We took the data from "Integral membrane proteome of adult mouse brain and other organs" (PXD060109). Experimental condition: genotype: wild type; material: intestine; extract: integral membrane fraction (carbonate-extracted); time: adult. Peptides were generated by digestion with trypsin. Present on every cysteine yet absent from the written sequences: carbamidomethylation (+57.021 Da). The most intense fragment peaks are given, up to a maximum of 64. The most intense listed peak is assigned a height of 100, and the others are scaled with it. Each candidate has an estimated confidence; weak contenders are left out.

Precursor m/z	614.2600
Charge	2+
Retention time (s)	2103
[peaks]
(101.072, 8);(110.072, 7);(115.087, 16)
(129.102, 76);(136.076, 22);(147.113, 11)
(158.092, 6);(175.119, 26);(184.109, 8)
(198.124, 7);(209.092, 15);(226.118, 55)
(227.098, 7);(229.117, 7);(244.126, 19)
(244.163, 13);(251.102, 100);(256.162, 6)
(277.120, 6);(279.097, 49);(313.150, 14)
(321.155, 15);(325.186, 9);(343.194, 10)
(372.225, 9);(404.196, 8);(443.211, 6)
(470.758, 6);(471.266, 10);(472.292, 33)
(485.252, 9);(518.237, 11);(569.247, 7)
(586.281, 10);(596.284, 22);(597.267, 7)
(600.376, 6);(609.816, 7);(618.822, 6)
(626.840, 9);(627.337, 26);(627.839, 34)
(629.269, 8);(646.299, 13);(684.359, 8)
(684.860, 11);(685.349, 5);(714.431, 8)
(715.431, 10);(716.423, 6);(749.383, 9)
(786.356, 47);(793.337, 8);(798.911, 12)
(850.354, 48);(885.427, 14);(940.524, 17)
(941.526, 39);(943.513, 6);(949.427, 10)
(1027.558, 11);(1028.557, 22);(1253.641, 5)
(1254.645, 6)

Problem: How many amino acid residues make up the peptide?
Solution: A total of 10 residues.

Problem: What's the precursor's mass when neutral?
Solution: By the relation M = (m/z − 1.00728) × 2, M is 1226.505 Da.

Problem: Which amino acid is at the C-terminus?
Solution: The residue is lysine (K).

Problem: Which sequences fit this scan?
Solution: DYVGM(ox)QNCPK
Match confidence: 0.99
Could also be: none

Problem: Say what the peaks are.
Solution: 101.072 [Imm-Q]; 129.102 [y1-18]; 136.076 [Imm-Y]; 147.113 [y1]; 244.163 [y2]; 251.102 [a2]; 279.097 [b2]; 404.196 [y3]; 518.237 [y4]; 629.269 [y5-17]; 646.299 [y5]; 786.356 [y7-64]; 793.337 [y6]; 850.354 [y7]; 885.427 [y8-64]; 949.427 [y8]
Probably mixed in: DKVENPQSPENKPLRS/3 at m/z 613.32, with 586.281 [b5]; 714.431 [y6]; 940.524 [y8]; 1027.558 [y9]